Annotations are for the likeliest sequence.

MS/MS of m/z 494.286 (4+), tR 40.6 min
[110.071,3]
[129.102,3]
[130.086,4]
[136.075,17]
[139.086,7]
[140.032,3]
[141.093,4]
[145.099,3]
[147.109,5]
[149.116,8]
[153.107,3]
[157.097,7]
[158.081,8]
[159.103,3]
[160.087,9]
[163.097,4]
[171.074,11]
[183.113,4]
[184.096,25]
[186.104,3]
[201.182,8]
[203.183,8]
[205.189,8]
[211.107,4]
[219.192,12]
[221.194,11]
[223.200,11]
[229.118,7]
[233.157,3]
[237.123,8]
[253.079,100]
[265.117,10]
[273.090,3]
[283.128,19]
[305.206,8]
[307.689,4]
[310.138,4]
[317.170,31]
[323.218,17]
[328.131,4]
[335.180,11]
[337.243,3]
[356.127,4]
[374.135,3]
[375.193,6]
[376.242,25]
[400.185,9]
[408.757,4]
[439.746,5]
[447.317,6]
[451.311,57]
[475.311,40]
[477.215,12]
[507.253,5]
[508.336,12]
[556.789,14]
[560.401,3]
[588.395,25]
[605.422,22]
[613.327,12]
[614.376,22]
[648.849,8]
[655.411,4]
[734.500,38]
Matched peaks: y1 451.31, y2 508.34, b5++ 507.25, b6++ 556.79, b7++ 613.33, b8++ 648.85, immonium Y 136.08
Top hit: [iTRAQ8plex]-MREEYVLAAVGK[iTRAQ8plex]
Chance of being right: 99%
Close rivals: none
Mods: an iTRAQ 8-plex tag on the N-terminus and an iTRAQ 8-plex tag on K12 | Chemical formula: C74[13C]14H148N22[15N]2O24S | Theoretical neutral mass: 1973.1229 Da | Bond coverage: 6 of 11 | Order not fixed by the main ion series: M1-Y5, A9-V10

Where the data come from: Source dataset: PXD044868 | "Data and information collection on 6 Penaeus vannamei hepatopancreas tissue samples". This one is from Penaeus vannamei. Experimental condition: material: hepatopancreas; treatment: white spot syndrome virus infection; time: 12 h post infection. The digest was prepared with trypsin. The experiment used Q Exactive HF as its mass spectrometer.